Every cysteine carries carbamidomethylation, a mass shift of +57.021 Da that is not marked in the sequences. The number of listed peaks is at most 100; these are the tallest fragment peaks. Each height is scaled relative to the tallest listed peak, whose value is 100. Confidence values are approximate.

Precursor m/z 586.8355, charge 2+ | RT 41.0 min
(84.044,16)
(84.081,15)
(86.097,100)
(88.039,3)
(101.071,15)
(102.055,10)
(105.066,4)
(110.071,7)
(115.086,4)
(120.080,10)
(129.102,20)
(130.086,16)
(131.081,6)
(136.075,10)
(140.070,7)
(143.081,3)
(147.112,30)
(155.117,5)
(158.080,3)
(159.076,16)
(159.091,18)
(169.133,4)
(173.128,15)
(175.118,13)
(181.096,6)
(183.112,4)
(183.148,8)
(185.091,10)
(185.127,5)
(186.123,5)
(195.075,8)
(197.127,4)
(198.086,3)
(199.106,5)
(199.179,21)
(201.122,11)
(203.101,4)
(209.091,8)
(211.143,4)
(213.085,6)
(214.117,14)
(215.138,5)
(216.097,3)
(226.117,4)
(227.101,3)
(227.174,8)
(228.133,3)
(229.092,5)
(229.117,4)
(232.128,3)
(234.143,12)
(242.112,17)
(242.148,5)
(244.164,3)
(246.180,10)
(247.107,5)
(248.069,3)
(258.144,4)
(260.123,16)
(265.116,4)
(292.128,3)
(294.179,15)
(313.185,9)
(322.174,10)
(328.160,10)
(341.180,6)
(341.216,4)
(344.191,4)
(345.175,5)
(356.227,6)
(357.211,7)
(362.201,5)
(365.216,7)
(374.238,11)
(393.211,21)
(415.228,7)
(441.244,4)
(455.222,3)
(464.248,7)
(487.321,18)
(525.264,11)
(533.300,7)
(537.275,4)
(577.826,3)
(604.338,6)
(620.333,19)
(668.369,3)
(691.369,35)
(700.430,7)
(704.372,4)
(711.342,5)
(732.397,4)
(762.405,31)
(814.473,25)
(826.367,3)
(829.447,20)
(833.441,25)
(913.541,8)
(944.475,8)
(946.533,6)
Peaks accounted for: y1 = 147.112; y2 = 246.180; y3 = 374.238; y4 = 487.321; y6 = 700.430; y7 = 814.473; y8 = 913.541; b2 = 159.076; b3 = 260.123; y1-H2O = 129.102; y1-NH3 = 130.086; y3-H2O = 356.227; y3-NH3 = 357.211; b3-H2O = 242.112; b4-H2O = 341.180; b5-H2O = 455.222; a2 = 131.081; a3 = 232.128; prec-H2O²⁺ = 577.826; int. GTV = 258.144; int. VNN = 328.160; int. VIQ = 341.216; int. NNVI = 441.244; imm Q-NH3 = 84.044; imm K-NH3 = 84.081; imm L/I = 86.097; imm Q = 101.071
First choice: TGTVNNVIQVK
Estimated confidence: near certain
Chemical formula: C50H89N15O17
Monoisotopic mass: 1171.6561 Da
Cleavages seen: 8 of 10
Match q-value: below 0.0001
Organism: Sparus aurata

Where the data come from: The biological source of the sample is Sparus aurata. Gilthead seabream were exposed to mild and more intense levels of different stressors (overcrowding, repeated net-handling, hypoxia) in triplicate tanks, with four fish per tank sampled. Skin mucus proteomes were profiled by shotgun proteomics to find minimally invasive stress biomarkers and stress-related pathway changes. Proteins were proteolysed with trypsin. MS/MS acquired on Q Exactive.